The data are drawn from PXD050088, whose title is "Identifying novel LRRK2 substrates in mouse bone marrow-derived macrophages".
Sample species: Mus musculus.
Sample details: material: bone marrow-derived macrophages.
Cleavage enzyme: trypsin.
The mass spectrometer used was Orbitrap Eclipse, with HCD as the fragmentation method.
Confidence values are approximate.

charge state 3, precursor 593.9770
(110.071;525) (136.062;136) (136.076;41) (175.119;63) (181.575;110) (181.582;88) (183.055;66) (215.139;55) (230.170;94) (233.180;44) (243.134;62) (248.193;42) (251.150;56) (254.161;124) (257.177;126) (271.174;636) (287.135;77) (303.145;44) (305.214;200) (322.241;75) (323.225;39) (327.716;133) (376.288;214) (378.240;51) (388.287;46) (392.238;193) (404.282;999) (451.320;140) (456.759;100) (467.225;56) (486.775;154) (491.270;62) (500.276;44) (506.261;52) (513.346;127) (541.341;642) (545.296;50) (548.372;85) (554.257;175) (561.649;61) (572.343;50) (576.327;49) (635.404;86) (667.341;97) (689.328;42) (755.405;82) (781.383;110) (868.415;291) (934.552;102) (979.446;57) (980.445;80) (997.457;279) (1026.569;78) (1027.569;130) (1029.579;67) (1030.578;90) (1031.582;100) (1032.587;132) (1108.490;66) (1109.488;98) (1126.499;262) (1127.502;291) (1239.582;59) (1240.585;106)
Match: (+304.21)-VHLEESNLSYRE, 0.99
Modified residues: a TMTpro tag on the N-terminus
Elemental formula: C71[13C]7H123N19[15N]2O26
Matched intensity: 66%
Bond coverage: 9 of 11
Taxon: Mus musculus
Observed mass: 1778.909 Da
Assignments: 404.282 b1, 541.341 b2, 271.174 b2++, 110.071 Imm-H, 868.415 y7, 1127.502 y9 M+1, 997.457 y8, 1126.499 y9, 376.288 a1, 305.214 intact tag, 392.238 b4++, 554.257 y4, 327.716 b3++, 513.346 a2, 781.383 y6, 456.759 b5++, 667.341 y5, 287.135 y2-NH3, 1108.490 y9-H2O, 491.270 b6-H2O++, 243.134 LE internal, 1239.582 y10, 979.446 y8-H2O, 251.150 HL internal, 467.225 y3, 215.139 LE-CO internal, 500.276 b6++, 136.076 Imm-Y